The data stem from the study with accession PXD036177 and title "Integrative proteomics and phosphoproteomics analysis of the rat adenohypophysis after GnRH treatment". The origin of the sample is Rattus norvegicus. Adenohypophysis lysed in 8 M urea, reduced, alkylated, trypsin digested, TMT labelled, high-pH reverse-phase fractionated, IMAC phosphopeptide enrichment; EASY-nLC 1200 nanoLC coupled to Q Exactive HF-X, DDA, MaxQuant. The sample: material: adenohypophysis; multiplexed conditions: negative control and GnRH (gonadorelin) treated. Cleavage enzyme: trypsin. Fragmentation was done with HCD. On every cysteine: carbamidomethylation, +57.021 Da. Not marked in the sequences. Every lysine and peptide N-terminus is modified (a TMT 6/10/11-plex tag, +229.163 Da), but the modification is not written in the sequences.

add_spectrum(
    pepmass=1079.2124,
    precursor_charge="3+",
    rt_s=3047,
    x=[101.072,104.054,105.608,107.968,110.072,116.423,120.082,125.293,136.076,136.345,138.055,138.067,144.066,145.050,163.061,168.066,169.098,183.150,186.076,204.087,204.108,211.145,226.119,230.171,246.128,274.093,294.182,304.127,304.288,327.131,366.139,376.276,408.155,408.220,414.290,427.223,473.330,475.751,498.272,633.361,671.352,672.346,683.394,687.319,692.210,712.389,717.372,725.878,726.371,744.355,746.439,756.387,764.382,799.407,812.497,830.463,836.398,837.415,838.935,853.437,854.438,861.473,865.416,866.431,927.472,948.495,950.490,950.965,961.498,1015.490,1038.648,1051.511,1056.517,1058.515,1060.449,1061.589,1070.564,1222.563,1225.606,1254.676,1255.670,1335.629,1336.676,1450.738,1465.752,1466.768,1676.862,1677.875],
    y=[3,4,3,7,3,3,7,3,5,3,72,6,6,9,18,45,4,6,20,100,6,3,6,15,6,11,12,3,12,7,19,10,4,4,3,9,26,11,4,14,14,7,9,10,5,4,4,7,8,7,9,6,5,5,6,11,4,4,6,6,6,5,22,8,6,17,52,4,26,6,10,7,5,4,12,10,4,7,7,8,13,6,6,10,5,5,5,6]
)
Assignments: imm(Q) (101.07), imm(M) (104.05), imm(H) (110.07), imm(F) (120.08), cleaved tag (230.17), y1 (376.28), b2 (414.29), y2 (473.33), y3 (633.36), b10++ (687.32), y4 (746.44), b14++ (836.40), y5 (861.47), y6 (948.50), y7 (1061.59), y20-NH3++ (1225.61), y10 (1465.75), y10 isotope (1466.77)
Call: AIHM[+15.9949]ALNCCGIAGGVEQFISDICPK (high, 90%)
Modifications: oxidation on M4
Chemical formula: C133[13C]8H229N35[15N]2O41S4
Theoretical neutral mass: 3234.6064 Da
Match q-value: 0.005